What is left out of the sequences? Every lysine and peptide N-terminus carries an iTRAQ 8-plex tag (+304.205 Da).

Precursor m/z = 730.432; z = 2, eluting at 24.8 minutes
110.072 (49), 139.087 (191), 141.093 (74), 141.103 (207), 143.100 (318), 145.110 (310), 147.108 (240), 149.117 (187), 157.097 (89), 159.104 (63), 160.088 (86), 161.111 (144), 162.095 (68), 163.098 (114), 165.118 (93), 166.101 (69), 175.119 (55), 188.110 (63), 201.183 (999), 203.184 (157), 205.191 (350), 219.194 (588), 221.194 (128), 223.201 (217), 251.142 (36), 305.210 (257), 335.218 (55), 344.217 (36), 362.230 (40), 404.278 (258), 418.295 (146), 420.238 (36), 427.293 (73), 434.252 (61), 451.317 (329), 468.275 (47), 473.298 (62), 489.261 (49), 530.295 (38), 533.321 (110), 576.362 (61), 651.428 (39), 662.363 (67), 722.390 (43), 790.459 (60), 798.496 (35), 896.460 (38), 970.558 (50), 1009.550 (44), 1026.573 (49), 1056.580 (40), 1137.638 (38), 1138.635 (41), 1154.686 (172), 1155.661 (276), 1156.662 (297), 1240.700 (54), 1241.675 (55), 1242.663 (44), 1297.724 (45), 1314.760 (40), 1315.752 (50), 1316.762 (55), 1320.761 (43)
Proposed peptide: VEEFSLK (prob. 90%)
Bond coverage: 6 of 6
From protein: Isocitrate dehydrogenase [NADP] (A0A3Q1G8R7)
Annotated peaks: 305.210: cleaved tag, 404.278: b1+, 451.317: y1+, 533.321: b2+, 651.428: y3+, 662.363: b3+, 798.496: y4+, 896.460: b5+, 1009.550: b6+, 1056.580: y6+

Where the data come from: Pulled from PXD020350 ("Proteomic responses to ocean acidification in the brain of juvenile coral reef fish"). The specimen is from Acanthochromis polyacanthus. Conditions of this sample: material: whole brain; time: juvenile, 5 weeks old; extract: protein, tryptic peptides, SCX fractionated; mixed channels: control and elevated CO2 (short-term, long-term, inter-generational) for sensitive and tolerant parental phenotypes. Proteins were subjected to digestion with trypsin. Data were collected on Q Exactive HF.